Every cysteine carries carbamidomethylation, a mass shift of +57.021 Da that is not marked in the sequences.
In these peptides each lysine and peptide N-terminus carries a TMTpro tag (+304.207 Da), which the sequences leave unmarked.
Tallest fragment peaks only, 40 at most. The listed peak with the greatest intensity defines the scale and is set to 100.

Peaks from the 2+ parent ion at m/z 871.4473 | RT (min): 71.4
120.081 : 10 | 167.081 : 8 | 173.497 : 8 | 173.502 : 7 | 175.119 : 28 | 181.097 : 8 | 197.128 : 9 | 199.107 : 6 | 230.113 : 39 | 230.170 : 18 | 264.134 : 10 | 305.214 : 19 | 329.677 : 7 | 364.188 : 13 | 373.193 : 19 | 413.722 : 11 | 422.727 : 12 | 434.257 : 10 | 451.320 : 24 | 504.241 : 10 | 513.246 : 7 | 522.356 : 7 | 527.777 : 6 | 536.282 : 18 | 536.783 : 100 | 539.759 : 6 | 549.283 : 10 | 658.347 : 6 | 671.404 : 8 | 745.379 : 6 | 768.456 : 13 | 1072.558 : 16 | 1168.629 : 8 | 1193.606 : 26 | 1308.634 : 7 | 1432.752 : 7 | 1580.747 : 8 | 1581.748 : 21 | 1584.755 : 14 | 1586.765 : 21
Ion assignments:
| m/z | ion |
|---|---|
| 175.12 | y1 |
| 1193.61 | y10 |
| 1308.63 | y11 |
| 434.26 | b1 |
| 549.28 | b2 |
| 120.08 | imm F |
| 305.21 | cleaved tag |
Assignment: EDNFNTAMQVLR
Est. probability: 90%
Modifications: only the fixed ones
Explained intensity: 19%
Backbone bonds with an ion: 3 of 11
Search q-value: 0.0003
Measured neutral mass: 1740.880 Da

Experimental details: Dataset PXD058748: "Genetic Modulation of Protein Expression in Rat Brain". Taxon: Rattus norvegicus. Sample conditions: material: whole brain. Proteolysis was carried out with trypsin. Mass spectrometer: Orbitrap Fusion. Fragmentation method: HCD.